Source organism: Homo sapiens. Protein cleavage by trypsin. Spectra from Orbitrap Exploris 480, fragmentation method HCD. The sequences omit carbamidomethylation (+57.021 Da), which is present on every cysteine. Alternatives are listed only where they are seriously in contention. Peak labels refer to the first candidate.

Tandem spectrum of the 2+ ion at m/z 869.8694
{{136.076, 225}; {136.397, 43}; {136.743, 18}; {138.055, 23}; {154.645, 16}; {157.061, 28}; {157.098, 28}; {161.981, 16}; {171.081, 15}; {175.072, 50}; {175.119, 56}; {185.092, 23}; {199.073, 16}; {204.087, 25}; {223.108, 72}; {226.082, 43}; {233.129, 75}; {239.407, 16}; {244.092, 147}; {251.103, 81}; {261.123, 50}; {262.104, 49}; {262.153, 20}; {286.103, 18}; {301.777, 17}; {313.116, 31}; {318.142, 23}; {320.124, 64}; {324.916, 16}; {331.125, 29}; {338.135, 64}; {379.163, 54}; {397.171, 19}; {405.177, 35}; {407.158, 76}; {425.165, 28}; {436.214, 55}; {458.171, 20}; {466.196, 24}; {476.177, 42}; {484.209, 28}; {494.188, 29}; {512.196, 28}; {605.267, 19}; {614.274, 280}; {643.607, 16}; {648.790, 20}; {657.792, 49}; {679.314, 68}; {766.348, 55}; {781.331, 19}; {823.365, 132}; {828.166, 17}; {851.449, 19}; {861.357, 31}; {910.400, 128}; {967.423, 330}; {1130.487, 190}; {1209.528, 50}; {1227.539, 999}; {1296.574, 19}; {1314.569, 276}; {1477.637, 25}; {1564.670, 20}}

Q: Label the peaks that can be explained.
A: immonium Y 136.076; b2-H2O 157.061; internal-SP-CO 157.098; b2 175.072; y1 175.119; internal-SP 185.092; internal-SY-CO 223.108; internal-PY-CO 233.129; b3-H2O 244.092; internal-SY 251.103; internal-PY 261.123; b3 262.104; y2 262.153; internal-SSY-H2O 320.124; internal-SSY 338.135; a4 397.171; internal-SPYG 405.177; b4-H2O 407.158; b4 425.165; y4 436.214; y10++ 484.209; b5-H2O 494.188; b5 512.196; y5-NH3 605.267; y12++ 614.274; y13-H2O++ 648.790; y13++ 657.792; y6 679.314; y7 766.348; y8 823.365; precursor-NH3++ 861.357; y9 910.400; y10 967.423; y11 1130.487; y12-H2O 1209.528; y12 1227.539; y13-H2O 1296.574; y13 1314.569; y14 1477.637; y15 1564.670

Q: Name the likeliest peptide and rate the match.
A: SSSYSPYGSGSGWSSSR - very strong

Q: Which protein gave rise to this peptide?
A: Hornerin (HRNR, Q86YZ3), residues 1491 to 1507.

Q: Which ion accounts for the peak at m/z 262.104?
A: The ion b3 gives the peak at m/z 262.104; it corresponds to the first 3 residues (SSS), charge 1+.